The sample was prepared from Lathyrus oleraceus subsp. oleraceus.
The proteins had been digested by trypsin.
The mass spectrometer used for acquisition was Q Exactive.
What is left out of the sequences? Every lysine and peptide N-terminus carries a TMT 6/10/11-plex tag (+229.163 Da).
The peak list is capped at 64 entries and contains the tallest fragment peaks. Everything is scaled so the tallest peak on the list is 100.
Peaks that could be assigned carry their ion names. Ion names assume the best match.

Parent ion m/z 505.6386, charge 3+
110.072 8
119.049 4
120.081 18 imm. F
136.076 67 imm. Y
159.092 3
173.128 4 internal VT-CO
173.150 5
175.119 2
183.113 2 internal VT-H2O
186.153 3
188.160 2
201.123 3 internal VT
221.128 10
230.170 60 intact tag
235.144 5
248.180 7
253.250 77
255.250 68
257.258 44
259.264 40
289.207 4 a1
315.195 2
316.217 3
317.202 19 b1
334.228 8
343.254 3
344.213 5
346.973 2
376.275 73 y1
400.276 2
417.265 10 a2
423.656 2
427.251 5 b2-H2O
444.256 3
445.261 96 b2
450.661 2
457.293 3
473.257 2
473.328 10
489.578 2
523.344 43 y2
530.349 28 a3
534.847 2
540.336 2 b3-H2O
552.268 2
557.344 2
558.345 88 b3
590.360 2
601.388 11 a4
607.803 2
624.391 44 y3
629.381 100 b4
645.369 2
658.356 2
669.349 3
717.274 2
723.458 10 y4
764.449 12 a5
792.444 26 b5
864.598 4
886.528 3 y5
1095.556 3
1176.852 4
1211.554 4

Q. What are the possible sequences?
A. SQIAYVTFK
ID confidence: 0.99

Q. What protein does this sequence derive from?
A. RRM domain-containing protein (KIW84_024009, A0A9D4YEH8, Pisum sativum), residues 56 to 64.

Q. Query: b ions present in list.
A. b1, b2, b3, b4 and b5.

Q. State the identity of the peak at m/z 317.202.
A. m/z 317.202: b1, the first residue (S), charge 1+.